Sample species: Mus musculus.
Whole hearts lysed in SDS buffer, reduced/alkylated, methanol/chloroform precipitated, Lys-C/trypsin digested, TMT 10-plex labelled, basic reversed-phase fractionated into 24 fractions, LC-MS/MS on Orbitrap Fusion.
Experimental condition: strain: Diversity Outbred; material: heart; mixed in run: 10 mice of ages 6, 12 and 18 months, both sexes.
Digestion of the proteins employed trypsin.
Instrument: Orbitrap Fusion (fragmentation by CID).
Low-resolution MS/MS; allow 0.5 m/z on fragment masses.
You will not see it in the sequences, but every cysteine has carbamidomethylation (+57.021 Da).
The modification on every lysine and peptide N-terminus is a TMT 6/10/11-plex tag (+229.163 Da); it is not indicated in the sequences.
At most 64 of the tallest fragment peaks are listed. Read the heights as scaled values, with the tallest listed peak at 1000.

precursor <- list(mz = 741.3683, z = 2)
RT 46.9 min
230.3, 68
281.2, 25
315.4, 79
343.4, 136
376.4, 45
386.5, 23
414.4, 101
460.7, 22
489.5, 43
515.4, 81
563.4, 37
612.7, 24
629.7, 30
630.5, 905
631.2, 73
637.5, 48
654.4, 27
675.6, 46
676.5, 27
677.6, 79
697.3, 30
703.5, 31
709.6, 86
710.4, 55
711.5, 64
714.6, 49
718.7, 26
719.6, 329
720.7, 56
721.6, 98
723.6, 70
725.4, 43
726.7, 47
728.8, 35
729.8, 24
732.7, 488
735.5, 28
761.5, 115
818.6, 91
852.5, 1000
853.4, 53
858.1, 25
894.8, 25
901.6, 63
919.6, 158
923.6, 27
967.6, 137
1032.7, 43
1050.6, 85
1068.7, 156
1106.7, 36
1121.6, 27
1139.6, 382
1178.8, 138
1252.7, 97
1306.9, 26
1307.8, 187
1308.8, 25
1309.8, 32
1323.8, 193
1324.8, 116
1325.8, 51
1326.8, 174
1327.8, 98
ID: LATDMGTMQER 0.99
PTMs: only the fixed ones | Molecular formula: C57[13C]4H105N16[15N]O21S2 | Intensity explained: 66% | Bonds covered: 10 of 10 | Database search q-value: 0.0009 | Neutral mass: 1480.722 Da | Cleavage: one end was not made by the enzyme
Peak assignments:
- 563.4: y(4)+
- 721.6: y(6)+
- 852.5: y(7)+
- 967.6: y(8)+
- 1068.7: y(9)+
- 1139.6: y(10)+
- 343.4: b(1)+
- 515.4: b(3)+
- 630.5: b(4)+
- 761.5: b(5)+
- 818.6: b(6)+
- 919.6: b(7)+
- 1050.6: b(8)+
- 1178.8: b(9)+
- 1307.8: b(10)+
- 703.5: y(6)-H2O+
- 1121.6: y(10)-H2O+
- 901.6: b(7)-H2O+
- 1032.7: b(8)-H2O+
- 315.4: a(1)+
- 386.5: a(2)+
- 414.4: b(2)+ or y(3)-H2O+
- 732.7: prec-H2O++
- 853.4: y(7)+ M+1
- 1308.8: b(10)+ M+1